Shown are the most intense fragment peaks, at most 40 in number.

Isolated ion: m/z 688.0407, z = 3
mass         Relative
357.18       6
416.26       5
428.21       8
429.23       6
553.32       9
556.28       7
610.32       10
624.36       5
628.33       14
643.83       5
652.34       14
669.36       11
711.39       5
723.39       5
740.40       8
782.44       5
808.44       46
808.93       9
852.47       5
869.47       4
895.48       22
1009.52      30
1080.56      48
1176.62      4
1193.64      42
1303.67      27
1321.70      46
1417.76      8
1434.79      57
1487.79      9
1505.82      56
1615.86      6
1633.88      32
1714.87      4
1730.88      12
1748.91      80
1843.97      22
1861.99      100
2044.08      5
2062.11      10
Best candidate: SIIDQALQLANSPSAHALGR
Confidence in the match: firm
Alternatives: none found
Precursor error: +1.7 ppm
Share of listed intensity explained: 87%
Order not shown by the fragments: S1-I2, A17-R20
What each peak is: {"internal-IDQ": 357.18, "y4": 416.26, "internal-IDQA": 428.21, "b4": 429.23, "y5": 553.32, "b6-H2O": 610.32, "y6": 624.36, "b6": 628.33, "y7": 711.39, "y8": 808.44, "y16-NH3^2": 808.93, "b8": 869.47, "y9": 895.48, "y10": 1009.52, "y11": 1080.56, "y12-NH3": 1176.62, "y12": 1193.64, "y13": 1321.70, "y14-NH3": 1417.76, "y14": 1434.79, "y15": 1505.82, "y16-H2O": 1615.86, "y16": 1633.88, "y17-H2O": 1730.88, "y17": 1748.91, "y18-H2O": 1843.97, "y18": 1861.99, "p": 2062.11}

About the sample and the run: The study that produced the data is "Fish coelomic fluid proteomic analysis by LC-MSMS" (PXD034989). Conditions of this sample: organism: Oncorhynchus mykiss. The protein sample was treated with trypsin for digestion. Run on timsTOF Pro.